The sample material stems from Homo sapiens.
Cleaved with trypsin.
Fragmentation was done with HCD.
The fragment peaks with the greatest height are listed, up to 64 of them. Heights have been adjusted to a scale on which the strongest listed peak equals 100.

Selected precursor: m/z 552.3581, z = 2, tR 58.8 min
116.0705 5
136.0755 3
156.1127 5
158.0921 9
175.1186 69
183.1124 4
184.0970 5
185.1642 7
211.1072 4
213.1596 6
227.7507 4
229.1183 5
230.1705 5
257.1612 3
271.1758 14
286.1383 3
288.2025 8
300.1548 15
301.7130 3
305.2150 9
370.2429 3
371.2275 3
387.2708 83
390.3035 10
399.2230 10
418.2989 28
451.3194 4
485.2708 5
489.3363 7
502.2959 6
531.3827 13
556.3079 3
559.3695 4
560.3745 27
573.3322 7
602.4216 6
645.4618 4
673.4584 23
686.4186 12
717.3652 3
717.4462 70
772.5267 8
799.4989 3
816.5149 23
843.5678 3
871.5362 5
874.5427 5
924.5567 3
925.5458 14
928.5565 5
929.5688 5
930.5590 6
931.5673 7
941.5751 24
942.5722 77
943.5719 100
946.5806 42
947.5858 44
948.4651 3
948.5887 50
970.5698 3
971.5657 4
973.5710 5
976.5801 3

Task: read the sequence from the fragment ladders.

With a charge of 2+, the precursor at m/z 552.3581 amounts to 1102.702 Da as a neutral molecule.

y series (read from the C-terminus; start 19.018, water plus a proton):
y1 175.1186: +156.1008 = R
y2 288.2025: +113.0839 = L/I
y3 387.2708: +99.0683 = V
y4 502.2959: +115.0251 = D
y5 573.3322: +71.0363 = A
y6 686.4186: +113.0864 = L/I
Step from the final y ion to the whole peptide (MH+): 417.29 = L/I with the terminal +304.21

b ions in order from the N-terminus, measured from a proton (1.007):
b1 418.2989: +417.2916 = L/I with the terminal +304.21
b2 531.3827: +113.0838 = L/I
b3 602.4216: +71.0389 = A
b4 717.4462: +115.0246 = D
b5 816.5149: +99.0687 = V
How far from the last b ion to MH+ minus water? 269.18 = perhaps L/I + R (order unknown)

Answer: the peptide is (+304.21)-IIADVIR, with calculated mass 1102.703 Da. The masses do not tell L from I, so that choice is not read from the ladders.

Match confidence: 0.99
Fragment ions:
- y1-NH3, 158.0921
- y1, 175.1186
- y2-NH3, 271.1758
- internal ADV, 286.1383
- y2, 288.2025
- internal IAD, 300.1548
- whole tag, 305.2150
- y3-NH3, 370.2429
- y3, 387.2708
- a1, 390.3035
- internal IADV, 399.2230
- b1, 418.2989
- y4-NH3, 485.2708
- y4, 502.2959
- b2, 531.3827
- y5-NH3, 556.3079
- y5, 573.3322
- b3, 602.4216
- y6, 686.4186
- b4, 717.4462
- b5, 816.5149